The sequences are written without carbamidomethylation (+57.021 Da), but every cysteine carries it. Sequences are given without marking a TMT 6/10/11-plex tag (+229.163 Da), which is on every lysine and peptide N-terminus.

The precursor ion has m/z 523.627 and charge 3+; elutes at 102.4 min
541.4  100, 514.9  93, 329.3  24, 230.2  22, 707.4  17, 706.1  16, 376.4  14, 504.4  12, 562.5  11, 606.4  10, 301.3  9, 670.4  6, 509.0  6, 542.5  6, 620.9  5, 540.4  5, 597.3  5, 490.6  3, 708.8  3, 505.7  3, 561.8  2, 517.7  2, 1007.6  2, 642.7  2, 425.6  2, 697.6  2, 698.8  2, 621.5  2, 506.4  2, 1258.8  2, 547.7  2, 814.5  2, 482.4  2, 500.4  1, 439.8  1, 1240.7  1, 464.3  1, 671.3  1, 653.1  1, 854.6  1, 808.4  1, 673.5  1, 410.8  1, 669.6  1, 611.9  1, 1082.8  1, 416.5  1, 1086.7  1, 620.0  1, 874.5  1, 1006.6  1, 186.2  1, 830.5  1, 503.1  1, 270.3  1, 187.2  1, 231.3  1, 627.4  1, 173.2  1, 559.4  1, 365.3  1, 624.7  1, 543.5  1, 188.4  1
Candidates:
  VPDTITEWK with a sodium ion in place of a proton (+21.982 Da); the site is not settled [90%]
Labelled peaks: {"301.3": "a1", "329.3": "b1", "376.4": "y1", "504.4": "b7++", "514.9": "y6++", "517.7": "precursor-H2O+++", "541.4": "b3", "542.5": "b3 iso1", "562.5": "y2", "597.3": "b8++", "620.9": "y8++", "1007.6": "b7"}

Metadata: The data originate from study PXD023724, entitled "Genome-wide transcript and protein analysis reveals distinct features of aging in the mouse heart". This sample is of Mus musculus origin. Sample details: strain: Diversity Outbred; material: heart; mixed in run: 10 mice of ages 6, 12 and 18 months, both sexes. The peptides come from proteins digested with trypsin. These are CID spectra acquired on Orbitrap Fusion. Fragment tolerance: 0.5 m/z.